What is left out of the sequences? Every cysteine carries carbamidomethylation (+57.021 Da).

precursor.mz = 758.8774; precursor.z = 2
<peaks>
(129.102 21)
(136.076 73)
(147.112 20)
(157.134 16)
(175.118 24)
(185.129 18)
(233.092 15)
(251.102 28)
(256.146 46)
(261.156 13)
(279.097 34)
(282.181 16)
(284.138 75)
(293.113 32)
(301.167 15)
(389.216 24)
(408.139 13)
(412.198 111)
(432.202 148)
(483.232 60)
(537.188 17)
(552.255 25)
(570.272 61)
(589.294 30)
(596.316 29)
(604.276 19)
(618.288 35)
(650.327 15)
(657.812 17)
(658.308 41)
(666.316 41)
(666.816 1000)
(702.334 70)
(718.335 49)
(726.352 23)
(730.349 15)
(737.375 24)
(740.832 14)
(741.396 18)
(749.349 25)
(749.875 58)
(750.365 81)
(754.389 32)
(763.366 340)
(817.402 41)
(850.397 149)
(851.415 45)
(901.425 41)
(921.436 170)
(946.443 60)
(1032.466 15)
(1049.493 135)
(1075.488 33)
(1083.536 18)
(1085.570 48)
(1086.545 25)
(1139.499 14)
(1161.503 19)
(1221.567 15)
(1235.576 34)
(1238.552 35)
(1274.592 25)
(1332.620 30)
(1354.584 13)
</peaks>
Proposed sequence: LAPWQASPPHPCR [very strong]
Formula: C68H101N21O17S
Intensity explained: 73%
Backbone bonds with an ion: 10 of 12
Precursor neutral mass: 1515.740 Da
Order taken from the database: P9-H10, P11-C12
Labelled peaks: 175.118 (y1) | 432.202 (y3) | 666.316 (y5) | 763.366 (y6) | 850.397 (y7) | 921.436 (y8) | 1049.493 (y9) | 1235.576 (y10) | 618.288 (y10++) | 1332.620 (y11) | 666.816 (y11++) | 702.334 (y12++) | 185.129 (b2) | 282.181 (b3) | 596.316 (b5) | 754.389 (b7) | 1032.466 (y9-NH3) | 657.812 (y11-H2O++) | 658.308 (y11-NH3++) | 650.327 (b6-NH3) | 157.134 (a2) | 749.875 (precursor-H2O++) | 750.365 (precursor-NH3++) | 256.146 (internal PW-CO) | 284.138 (internal PW) | 412.198 (internal PWQ) | 483.232 (internal APWQ)

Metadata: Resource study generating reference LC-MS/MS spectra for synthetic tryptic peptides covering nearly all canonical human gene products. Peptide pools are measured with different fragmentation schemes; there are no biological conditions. Sample details: run type: standard. How were the ions fragmented? By HCD. These are synthetic peptides, not a digest.